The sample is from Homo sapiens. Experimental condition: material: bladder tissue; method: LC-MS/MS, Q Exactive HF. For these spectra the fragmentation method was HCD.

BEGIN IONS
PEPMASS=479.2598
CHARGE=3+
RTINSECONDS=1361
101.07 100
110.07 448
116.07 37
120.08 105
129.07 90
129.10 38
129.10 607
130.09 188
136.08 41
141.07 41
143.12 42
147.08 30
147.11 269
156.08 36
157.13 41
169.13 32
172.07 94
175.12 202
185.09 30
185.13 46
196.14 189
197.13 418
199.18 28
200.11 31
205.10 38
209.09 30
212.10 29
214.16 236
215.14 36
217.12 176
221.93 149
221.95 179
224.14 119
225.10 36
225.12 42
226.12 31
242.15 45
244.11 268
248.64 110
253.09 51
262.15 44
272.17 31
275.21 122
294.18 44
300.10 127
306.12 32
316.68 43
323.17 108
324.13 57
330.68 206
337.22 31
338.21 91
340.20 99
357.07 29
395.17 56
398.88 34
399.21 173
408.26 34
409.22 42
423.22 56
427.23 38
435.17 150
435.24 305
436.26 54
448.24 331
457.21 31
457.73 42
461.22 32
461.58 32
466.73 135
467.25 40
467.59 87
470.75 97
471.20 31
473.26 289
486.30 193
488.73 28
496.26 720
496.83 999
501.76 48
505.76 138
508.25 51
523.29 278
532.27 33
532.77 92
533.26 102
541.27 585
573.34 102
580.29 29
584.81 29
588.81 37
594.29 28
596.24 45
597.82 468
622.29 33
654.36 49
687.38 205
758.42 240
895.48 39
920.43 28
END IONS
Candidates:
#1 QLLADHANSPNKK, firm
Modifications: none
Chemical formula: C61H102N20O20
Mass error: -0.2 ppm
Bonds covered: 11 of 12
Protein: Trifunctional enzyme subunit alpha, mitochondrial (HADHA, P40939)
Protein positions: 748-760
Measured neutral mass: 1434.758 Da
Residues whose order the peaks leave open: P10-N11
Identified fragments: a(1) 101.07, imm. H 110.07, y(1)-H2O 129.10, y(1)-NH3 130.09, y(1) 147.11, internal-LA-CO 157.13, internal-SP 185.09, internal-LA 185.13, internal-PN 212.10, a(2) 214.16, b(2)-H2O 224.14, internal-DH-CO 225.10, b(2)-NH3 225.12, b(2) 242.15, internal-DH 253.09, y(2) 275.21, internal-ADH 324.13, b(6)-H2O^2+ 330.68, b(3)-H2O 337.22, b(3)-NH3 338.21, internal-PNK 340.20, internal-ADHA 395.17, y(11)^3+ 398.88, b(4)-H2O 408.26, b(8)-H2O^2+ 423.22, internal-SPNK 427.23, y(8)^2+ 448.24, b(9)-H2O^2+ 466.73, prec-H2O^3+ 473.26, y(4) 486.30, y(9)^2+ 505.76, b(5)-H2O 523.29, y(10)-H2O^2+ 532.27, y(10)^2+ 541.27, y(5) 573.34, y(11)-H2O^2+ 588.81, y(11)^2+ 597.82, y(12)^2+ 654.36, y(6) 687.38, y(7) 758.42, y(8) 895.48